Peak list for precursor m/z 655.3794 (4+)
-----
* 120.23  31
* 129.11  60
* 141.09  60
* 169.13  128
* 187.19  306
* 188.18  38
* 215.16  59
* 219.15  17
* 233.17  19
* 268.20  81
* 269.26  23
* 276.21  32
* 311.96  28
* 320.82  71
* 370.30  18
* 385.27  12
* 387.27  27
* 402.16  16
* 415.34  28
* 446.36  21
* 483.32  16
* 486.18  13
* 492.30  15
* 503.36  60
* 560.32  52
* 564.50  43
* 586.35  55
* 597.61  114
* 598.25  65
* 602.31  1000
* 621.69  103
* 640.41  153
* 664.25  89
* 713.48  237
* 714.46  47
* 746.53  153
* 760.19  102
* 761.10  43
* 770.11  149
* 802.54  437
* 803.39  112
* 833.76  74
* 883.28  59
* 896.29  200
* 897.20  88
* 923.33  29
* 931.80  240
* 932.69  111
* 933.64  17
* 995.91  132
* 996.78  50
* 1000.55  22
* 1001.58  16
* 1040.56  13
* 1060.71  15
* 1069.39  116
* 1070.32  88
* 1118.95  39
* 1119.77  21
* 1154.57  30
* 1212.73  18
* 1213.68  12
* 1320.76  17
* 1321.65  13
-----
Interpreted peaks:
mz,ion
802.54,y21^3
187.19,a2
931.80,y16^2 or b17-18^2
896.29,y15^2
746.53,y19^3
640.41,y5
770.11,y20^3
995.91,y17^2
1069.39,y18^2
621.69,y16^3 or b17-18^3
760.19,b14^2
664.25,y11^2 or y17^3
320.82,y5^2
503.36,y4
215.16,b2
1118.95,y19^2
120.23,imm(F)
1000.55,y8
1001.58,y8 iso1
Call: TLPAVFKAPIRPDIVNFVHTNLR 99%
PTMs: none | Formula: C122H196N34O30 | Monoisotopic mass: 2617.4857 Da | Explained intensity: 45% | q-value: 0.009 | Protein match: Large ribosomal subunit protein uL4 (RPL4, P36578) | Protein positions: 23-45 | Specificity: one end was not made by the enzyme | Order not fixed by the main ion series: T1-L2, K7-A8, P9-I14, N16-V18, T20-R23

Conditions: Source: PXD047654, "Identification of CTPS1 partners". organism=Homo sapiens. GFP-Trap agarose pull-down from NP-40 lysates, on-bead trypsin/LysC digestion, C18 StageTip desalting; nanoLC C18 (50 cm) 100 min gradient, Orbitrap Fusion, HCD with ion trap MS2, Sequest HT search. Recorded for this sample: strain: HEK293T; material: cells; extract: GFP-Trap immunoprecipitate, on-bead tryptic digest. Cleavage enzyme: trypsin. The instrument in this experiment was Orbitrap Fusion; ions were fragmented by HCD. Fragment tolerance: 0.5 m/z.